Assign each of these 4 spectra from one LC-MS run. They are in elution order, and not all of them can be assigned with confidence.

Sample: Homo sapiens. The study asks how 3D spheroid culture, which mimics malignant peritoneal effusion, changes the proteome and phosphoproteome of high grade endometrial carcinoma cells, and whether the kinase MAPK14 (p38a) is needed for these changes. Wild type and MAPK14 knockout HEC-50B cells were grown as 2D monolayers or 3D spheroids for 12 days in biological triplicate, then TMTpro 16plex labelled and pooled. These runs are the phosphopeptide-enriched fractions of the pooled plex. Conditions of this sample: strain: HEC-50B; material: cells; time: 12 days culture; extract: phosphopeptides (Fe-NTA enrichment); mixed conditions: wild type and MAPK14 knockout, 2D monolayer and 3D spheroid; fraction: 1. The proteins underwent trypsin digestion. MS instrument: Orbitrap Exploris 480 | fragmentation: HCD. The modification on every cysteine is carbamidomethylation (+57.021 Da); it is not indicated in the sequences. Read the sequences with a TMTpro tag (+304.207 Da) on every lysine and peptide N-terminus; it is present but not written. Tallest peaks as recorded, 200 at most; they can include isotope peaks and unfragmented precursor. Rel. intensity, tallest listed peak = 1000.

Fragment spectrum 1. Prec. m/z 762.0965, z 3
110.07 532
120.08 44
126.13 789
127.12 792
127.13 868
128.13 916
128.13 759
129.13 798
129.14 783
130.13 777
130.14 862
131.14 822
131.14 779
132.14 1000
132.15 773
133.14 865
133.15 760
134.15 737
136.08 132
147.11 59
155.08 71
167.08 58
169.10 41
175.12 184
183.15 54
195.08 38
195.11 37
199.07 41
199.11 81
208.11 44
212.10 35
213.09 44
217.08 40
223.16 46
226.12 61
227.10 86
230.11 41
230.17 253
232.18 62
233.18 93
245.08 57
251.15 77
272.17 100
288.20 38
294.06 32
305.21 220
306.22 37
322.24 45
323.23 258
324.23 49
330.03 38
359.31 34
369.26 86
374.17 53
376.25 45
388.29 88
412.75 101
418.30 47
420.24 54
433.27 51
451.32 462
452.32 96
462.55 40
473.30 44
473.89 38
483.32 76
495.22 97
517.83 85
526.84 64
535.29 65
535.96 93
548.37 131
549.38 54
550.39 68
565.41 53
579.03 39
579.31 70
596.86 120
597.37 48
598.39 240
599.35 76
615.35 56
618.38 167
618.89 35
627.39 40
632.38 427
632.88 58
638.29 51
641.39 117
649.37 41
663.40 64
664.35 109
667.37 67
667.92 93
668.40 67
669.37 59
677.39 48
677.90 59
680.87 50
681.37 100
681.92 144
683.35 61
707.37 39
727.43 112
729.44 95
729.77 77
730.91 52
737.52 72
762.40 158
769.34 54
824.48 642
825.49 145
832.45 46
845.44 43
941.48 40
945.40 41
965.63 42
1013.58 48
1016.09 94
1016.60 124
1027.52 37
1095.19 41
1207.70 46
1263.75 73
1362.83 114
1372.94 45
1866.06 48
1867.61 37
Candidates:
- KVES[Phospho]TGAVPEFK, more likely than not
- KVEST[Phospho]GAVPEFK, less likely
Organism: Homo sapiens
Labelled peaks for the leading candidate:
* 132.14 = reporter
* 128.13 = reporter
* 127.13 = reporter
* 133.14 = reporter
* 130.14 = reporter
* 131.14 = reporter
* 129.13 = reporter
* 127.12 = reporter
* 126.13 = reporter
* 129.14 = reporter
* 131.14 = reporter
* 130.13 = reporter
* 132.15 = reporter
* 133.15 = reporter
* 128.13 = reporter
* 134.15 = reporter
* 824.48 = y4
* 451.32 = y1
* 632.38 = b7-H3PO4^2
* 598.39 = y2
* 305.21 = whole tag
* 825.49 = y4+i
* 681.92 = b8-H3PO4^2
* 596.86 = b6-H3PO4^2
* 1362.83 = b8-H3PO4
* 727.43 = y3
* 412.75 = y4^2
* 681.37 = b7^2
* 452.32 = y1+i
* 729.44 = precursor-H3PO4^3
* 369.26 = b1^2
* 517.83 = b4-H3PO4^2
* 729.77 = precursor-H3PO4^3+i
* 483.32 = b3^2
* 1263.75 = b7-H3PO4
* 737.52 = b1
* 632.88 = b7-H3PO4^2+i
* 374.17 = int. PEF
* 730.91 = b8^2
* 597.37 = b6-H3PO4^2+i
* 120.08 = imm F
* 965.63 = b3
* 230.11 = int. TGA
* 306.22 = whole tag+i
* 212.10 = int. TGA-H2O

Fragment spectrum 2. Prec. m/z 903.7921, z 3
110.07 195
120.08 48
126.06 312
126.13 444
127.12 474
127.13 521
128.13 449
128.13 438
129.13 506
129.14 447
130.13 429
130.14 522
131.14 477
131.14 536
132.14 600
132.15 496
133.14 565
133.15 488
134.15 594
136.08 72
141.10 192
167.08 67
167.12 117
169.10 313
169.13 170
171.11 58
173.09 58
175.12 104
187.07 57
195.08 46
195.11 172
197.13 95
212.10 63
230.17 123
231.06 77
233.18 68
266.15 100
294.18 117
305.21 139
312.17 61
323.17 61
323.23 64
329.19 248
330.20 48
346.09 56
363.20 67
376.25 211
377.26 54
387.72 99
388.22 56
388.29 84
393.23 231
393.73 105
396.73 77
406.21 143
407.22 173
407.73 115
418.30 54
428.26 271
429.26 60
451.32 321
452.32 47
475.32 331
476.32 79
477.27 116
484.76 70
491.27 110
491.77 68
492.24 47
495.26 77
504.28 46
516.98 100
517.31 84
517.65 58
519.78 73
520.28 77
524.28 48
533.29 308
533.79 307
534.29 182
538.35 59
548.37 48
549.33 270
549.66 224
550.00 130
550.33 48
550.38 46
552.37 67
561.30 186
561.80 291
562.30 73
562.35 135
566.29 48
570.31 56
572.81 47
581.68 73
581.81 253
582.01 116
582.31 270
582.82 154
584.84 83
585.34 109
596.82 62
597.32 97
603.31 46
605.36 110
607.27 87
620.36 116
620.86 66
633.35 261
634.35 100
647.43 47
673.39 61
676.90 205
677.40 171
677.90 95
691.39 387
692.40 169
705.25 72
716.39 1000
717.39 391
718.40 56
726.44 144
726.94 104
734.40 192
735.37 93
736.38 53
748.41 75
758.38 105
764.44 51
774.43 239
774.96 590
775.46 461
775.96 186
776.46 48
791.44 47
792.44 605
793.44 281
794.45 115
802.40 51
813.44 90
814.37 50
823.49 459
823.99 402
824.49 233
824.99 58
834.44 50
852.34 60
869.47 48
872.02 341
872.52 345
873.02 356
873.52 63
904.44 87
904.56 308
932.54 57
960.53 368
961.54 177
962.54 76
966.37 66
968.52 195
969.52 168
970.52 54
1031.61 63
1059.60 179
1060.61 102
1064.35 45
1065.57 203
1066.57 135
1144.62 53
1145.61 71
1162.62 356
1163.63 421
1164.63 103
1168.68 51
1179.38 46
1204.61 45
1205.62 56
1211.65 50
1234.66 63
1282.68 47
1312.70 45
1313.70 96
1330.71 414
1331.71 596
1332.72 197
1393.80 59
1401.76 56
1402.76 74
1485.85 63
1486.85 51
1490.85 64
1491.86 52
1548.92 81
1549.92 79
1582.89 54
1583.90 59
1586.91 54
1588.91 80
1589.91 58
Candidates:
- GDGVT[Phospho]PPAGTAAPAPPPLSQDVPGR, almost certain
Calculated mass: 2708.3496 Da; Precursor mass error: +1.8 ppm; Intensity explained: 48%; Organism: Homo sapiens
Labelled peaks:
* 716.39 = b5-H3PO4
* 132.14 = reporter
* 1331.71 = y13+i
* 134.15 = reporter
* 133.14 = reporter
* 131.14 = reporter
* 130.14 = reporter
* 127.13 = reporter
* 129.13 = reporter
* 132.15 = reporter
* 133.15 = reporter
* 131.14 = reporter
* 127.12 = reporter
* 128.13 = reporter
* 129.14 = reporter
* 126.13 = reporter
* 128.13 = reporter
* 130.13 = reporter
* 1163.63 = y11+i
* 1330.71 = y13
* 717.39 = b5-H3PO4+i
* 1162.62 = y11
* 533.29 = y10^2
* 533.79 = y10^2+i
* 428.26 = y4
* 582.31 = y11^2+i
* 633.35 = b4
* 581.81 = y11^2
* 329.19 = y3
* 1065.57 = y10
* 1332.72 = y13+2i
* 968.52 = y9
* 534.29 = y10^2+2i
* 969.52 = y9+i
* 582.82 = y11^2+2i
* 305.21 = whole tag
* 1066.57 = y10+i
* 605.36 = a4
* 758.38 = y7
* 175.12 = y1
* 1164.63 = y11+2i
* 634.35 = b4+i
* 266.15 = int. PPA
* 813.44 = b6-H3PO4
* 495.26 = int. PPAGTA
* 1402.76 = y14+i
* 1145.61 = y11-H2O+i
* 484.76 = y9^2
* 363.20 = int. PAPP
* 312.17 = y3-NH3
* 323.17 = int. PPAG
* 429.26 = y4+i
* 718.40 = b5-H3PO4+2i
* 1401.76 = y14
* 970.52 = y9+2i
* 1144.62 = y11-H2O
* 814.37 = b5
* 330.20 = y3+i
* 524.28 = y10-H2O^2
* 572.81 = y11-H2O^2
* 1312.70 = y13-H2O

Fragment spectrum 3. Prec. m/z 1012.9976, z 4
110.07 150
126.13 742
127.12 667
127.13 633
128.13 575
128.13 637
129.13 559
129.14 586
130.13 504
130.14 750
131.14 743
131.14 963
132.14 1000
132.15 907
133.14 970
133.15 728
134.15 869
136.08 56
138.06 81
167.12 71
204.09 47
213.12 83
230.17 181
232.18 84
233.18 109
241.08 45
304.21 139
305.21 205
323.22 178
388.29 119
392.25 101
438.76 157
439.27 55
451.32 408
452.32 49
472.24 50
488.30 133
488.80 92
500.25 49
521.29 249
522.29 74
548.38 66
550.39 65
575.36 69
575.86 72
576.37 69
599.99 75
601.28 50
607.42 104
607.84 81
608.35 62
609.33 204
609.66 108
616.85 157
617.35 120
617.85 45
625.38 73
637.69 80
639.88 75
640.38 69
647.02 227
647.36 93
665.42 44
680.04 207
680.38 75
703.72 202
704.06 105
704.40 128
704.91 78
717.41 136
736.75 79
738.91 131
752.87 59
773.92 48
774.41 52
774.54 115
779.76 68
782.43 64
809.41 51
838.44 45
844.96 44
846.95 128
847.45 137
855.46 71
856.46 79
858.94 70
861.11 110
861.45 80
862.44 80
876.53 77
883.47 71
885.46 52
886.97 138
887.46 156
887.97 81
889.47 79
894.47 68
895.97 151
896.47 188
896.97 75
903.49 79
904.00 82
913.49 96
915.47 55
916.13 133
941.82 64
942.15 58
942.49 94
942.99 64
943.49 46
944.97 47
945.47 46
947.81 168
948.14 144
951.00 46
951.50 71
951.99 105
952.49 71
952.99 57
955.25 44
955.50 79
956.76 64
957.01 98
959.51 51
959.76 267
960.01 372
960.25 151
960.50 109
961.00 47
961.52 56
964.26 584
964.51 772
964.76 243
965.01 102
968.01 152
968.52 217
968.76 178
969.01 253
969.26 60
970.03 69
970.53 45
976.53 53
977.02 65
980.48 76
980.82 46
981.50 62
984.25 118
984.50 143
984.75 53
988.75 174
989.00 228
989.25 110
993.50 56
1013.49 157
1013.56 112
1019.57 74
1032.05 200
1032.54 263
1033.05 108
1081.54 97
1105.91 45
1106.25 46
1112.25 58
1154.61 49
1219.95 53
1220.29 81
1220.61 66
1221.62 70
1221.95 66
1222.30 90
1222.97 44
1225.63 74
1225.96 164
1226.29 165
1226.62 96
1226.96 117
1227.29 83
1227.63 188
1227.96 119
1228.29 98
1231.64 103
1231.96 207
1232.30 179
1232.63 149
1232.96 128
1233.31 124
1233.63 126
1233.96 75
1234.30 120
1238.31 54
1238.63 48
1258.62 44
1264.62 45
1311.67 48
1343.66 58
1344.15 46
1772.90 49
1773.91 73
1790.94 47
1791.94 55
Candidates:
- SEPVKEES[Phospho]SELEQPFAQDTS[Phospho]SVGPDRK, less likely
- SEPVKEES[Phospho]SELEQPFAQDT[Phospho]SSVGPDRK, less likely
- SEPVKEES[Phospho]SELEQPFAQDTSS[Phospho]VGPDRK, less likely
- SEPVKEESS[Phospho]ELEQPFAQDTS[Phospho]SVGPDRK, less likely
Labelled peaks for the leading candidate:
* 132.14 = reporter
* 133.14 = reporter
* 131.14 = reporter
* 132.15 = reporter
* 134.15 = reporter
* 130.14 = reporter
* 131.14 = reporter
* 126.13 = reporter
* 133.15 = reporter
* 127.12 = reporter
* 128.13 = reporter
* 127.13 = reporter
* 129.14 = reporter
* 128.13 = reporter
* 129.13 = reporter
* 130.13 = reporter
* 451.32 = y1
* 960.01 = y15-H3PO4^2
* 1032.54 = b13-H3PO4^2+i
* 969.01 = b12-H3PO4^2+2i
* 521.29 = b2
* 968.52 = b12-H3PO4^2+i
* 305.21 = whole tag
* 1032.05 = b13-H3PO4^2
* 896.47 = y14-H3PO4^2+i
* 616.85 = y9-H3PO4^2
* 438.76 = y5^2
* 968.01 = b12-H3PO4^2
* 895.97 = y14-H3PO4^2
* 304.21 = y2^2
* 847.45 = b10-H3PO4^2+i
* 717.41 = b4
* 488.30 = y6^2
* 738.91 = b8-H3PO4^2
* 704.40 = b7^2
* 846.95 = b10-H3PO4^2
* 617.35 = y9-H3PO4^2+i
* 960.50 = y15-H3PO4^2+i
* 1033.05 = b13-H3PO4^2+2i
* 607.42 = y2
* 392.25 = b1
* 488.80 = y6^2+i
* 904.00 = b11-H3PO4^2+i
* 903.49 = b11-H3PO4^2
* 704.91 = b7^2+i
* 876.53 = y5
* 896.97 = y14-H3PO4^2+2i
* 639.88 = b6^2
* 522.29 = b2+i
* 575.86 = b5^2+i
* 640.38 = b6^2+i
* 576.37 = b5^2+2i
* 575.36 = b5^2
* 782.43 = b9-H3PO4^2
* 1791.94 = y14-H3PO4+i
* 439.27 = y5^2+i
* 452.32 = y1+i
* 773.92 = y12-H3PO4^2
* 961.00 = y15-H3PO4^2+2i
* 944.97 = y14^2
* 1790.94 = y14-H3PO4
* 945.47 = y14^2+i
* 617.85 = y9-H3PO4^2+2i

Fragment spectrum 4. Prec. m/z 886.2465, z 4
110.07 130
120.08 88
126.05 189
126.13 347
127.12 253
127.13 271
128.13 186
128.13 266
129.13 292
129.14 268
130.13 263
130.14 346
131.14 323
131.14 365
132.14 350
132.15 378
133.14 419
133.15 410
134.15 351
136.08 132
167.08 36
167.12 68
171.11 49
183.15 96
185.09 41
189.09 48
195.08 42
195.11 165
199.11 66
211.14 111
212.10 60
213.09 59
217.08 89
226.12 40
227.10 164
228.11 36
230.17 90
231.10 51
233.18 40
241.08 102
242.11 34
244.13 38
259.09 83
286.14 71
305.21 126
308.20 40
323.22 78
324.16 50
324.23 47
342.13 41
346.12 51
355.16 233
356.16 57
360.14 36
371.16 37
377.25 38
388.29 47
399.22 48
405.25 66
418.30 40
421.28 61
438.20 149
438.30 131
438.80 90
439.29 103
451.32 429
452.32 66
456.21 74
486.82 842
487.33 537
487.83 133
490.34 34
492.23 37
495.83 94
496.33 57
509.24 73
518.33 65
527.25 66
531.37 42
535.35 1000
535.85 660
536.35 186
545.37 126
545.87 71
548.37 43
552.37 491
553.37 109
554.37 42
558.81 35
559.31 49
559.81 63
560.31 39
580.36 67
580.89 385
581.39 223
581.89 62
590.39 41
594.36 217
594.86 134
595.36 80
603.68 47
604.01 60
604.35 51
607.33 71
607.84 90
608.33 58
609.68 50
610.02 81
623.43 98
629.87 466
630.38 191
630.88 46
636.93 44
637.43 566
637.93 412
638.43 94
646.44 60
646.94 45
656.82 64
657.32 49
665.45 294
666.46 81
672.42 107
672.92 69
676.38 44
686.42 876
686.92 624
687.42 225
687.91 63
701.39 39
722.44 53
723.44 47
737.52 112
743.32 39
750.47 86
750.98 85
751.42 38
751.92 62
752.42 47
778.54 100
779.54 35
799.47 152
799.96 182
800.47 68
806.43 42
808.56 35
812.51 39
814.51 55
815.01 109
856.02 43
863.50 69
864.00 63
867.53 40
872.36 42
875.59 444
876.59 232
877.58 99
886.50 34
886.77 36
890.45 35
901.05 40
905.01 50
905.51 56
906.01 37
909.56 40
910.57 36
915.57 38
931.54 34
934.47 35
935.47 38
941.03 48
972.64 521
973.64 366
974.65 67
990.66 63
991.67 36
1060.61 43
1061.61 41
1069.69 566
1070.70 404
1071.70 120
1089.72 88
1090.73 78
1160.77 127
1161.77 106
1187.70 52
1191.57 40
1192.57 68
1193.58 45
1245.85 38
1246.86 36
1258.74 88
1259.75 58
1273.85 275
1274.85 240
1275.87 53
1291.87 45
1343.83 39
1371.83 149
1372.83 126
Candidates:
- KAS[Phospho]LVALPEQTASEEETPPPLLTK, almost certain
Calculated mass: 3540.9514 Da; Precursor mass error: +1.6 ppm; Intensity explained: 83%; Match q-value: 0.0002; Organism: Homo sapiens
Labelled peaks:
* 535.35 = y7^2
* 686.42 = b7^2
* 486.82 = y6^2
* 535.85 = y7^2+i
* 686.92 = b7^2+i
* 637.43 = b7-H3PO4^2
* 1069.69 = y7
* 487.33 = y6^2+i
* 972.64 = y6
* 552.37 = y2
* 629.87 = b6^2
* 875.59 = y5
* 451.32 = y1
* 133.14 = reporter
* 637.93 = b7-H3PO4^2+i
* 133.15 = reporter
* 1070.70 = y7+i
* 580.89 = b6-H3PO4^2
* 132.15 = reporter
* 973.64 = y6+i
* 131.14 = reporter
* 134.15 = reporter
* 132.14 = reporter
* 126.13 = reporter
* 130.14 = reporter
* 131.14 = reporter
* 665.45 = y3
* 129.13 = reporter
* 1273.85 = b7-H3PO4
* 127.13 = reporter
* 129.14 = reporter
* 128.13 = reporter
* 130.13 = reporter
* 127.12 = reporter
* 1274.85 = b7-H3PO4+i
* 355.16 = int. PEQ
* 876.59 = y5+i
* 687.42 = b7^2+2i
* 581.39 = b6-H3PO4^2+i
* 594.36 = b5^2
* 630.38 = b6^2+i
* 128.13 = reporter
* 536.35 = y7^2+2i
* 799.96 = b9^2+i
* 195.11 = int. PP
* 227.10 = int. PE
* 799.47 = b9^2
* 1371.83 = b7
* 594.86 = b5^2+i
* 487.83 = y6^2+2i
* 438.30 = y5^2
* 1160.77 = b6-H3PO4
* 305.21 = whole tag
* 545.37 = b5-H3PO4^2
* 1372.83 = b7+i
* 1071.70 = y7+2i
* 737.52 = b1
* 211.14 = int. LP
* 553.37 = y2+i
* 1161.77 = b6-H3PO4+i
* 439.29 = b3-H3PO4^2
* 241.08 = int. EE-H2O
* 778.54 = y4
* 183.15 = int. LP-CO
* 495.83 = b4-H3PO4^2
* 638.43 = b7-H3PO4^2+2i
* 438.80 = y5^2+i
* 217.08 = int. SE
* 1258.74 = b6
* 1089.72 = b5-H3PO4
* 750.47 = b9-H3PO4^2
* 259.09 = int. EE
* 666.46 = y3+i
* 595.36 = b5^2+2i
* 1090.73 = b5-H3PO4+i
* 456.21 = int. PEQT
* 545.87 = b5-H3PO4^2+i
* 863.50 = b10^2
* 167.12 = int. PP-CO
* 800.47 = b9^2+2i
* 974.65 = y6+2i
* 452.32 = y1+i
* 527.25 = int. PEQTA
* 199.11 = int. TP
* 405.25 = int. PPPL
* 518.33 = int. PPPLL
* 990.66 = b4-H3PO4
* 864.00 = b10^2+i
* 581.89 = b6-H3PO4^2+2i
* 421.28 = int. PPLL
* 213.09 = int. ET-H2O
* 1259.75 = b6+i
* 356.16 = int. PEQ+i
* 496.33 = b4-H3PO4^2+i
* 905.51 = b11-H2O^2+i
* 814.51 = b10-H3PO4^2
* 1275.87 = b7-H3PO4+2i
* 1187.70 = b5
* 346.12 = int. SEE
* 231.10 = int. ET
* 905.01 = b11-H2O^2
* 171.11 = int. VA
* 189.09 = int. SE-CO
* 324.23 = int. PLL
* 630.88 = b6^2+2i
* 554.37 = y2+2i
* 342.13 = int. EET-H2O
* 308.20 = int. PPL
* 1343.83 = a7
* 906.01 = b11-H2O^2+2i
* 360.14 = int. EET
* 991.67 = b4-H3PO4+i
* 228.11 = int. PE+i
* 779.54 = y4+i
* 808.56 = b2